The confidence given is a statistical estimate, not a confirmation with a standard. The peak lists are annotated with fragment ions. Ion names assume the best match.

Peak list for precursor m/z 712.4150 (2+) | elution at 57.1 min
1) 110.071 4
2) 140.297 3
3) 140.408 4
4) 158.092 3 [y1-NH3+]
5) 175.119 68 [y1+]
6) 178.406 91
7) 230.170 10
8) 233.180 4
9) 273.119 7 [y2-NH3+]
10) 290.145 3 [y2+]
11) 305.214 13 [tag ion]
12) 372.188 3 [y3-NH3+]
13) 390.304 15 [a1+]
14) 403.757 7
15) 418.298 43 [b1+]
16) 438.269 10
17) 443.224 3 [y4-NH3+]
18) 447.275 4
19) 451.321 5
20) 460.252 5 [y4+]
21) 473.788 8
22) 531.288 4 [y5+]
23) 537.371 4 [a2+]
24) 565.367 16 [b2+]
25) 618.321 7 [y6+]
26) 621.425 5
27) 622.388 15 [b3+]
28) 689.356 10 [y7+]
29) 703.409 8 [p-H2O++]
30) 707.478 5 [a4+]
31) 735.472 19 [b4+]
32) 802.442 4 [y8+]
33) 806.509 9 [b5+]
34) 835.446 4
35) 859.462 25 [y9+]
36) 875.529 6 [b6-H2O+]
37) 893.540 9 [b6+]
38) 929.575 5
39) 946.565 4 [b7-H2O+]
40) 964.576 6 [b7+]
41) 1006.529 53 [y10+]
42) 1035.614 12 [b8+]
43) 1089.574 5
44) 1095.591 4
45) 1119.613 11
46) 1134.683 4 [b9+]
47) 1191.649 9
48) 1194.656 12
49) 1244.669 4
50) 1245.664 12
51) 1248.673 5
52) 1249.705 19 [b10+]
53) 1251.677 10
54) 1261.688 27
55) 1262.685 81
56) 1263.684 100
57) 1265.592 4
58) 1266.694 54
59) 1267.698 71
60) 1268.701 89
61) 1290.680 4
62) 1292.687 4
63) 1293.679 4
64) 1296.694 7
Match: [TMTpro]-LFGLASAAVDR, probability 0.99
Mods: a TMTpro tag on the N-terminus | Matched intensity: 37% | Bonds covered: 10 of 10 | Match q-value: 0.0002 | Organism: Homo sapiens

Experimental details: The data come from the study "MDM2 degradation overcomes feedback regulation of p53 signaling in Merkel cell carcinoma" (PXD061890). Sample organism: Homo sapiens. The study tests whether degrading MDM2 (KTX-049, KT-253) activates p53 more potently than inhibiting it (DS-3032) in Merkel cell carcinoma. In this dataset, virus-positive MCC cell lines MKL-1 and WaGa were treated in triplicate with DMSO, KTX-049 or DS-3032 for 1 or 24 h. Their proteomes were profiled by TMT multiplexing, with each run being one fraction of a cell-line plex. Enzymatic digestion was performed using trypsin. Acquired on Orbitrap Fusion Lumos with HCD.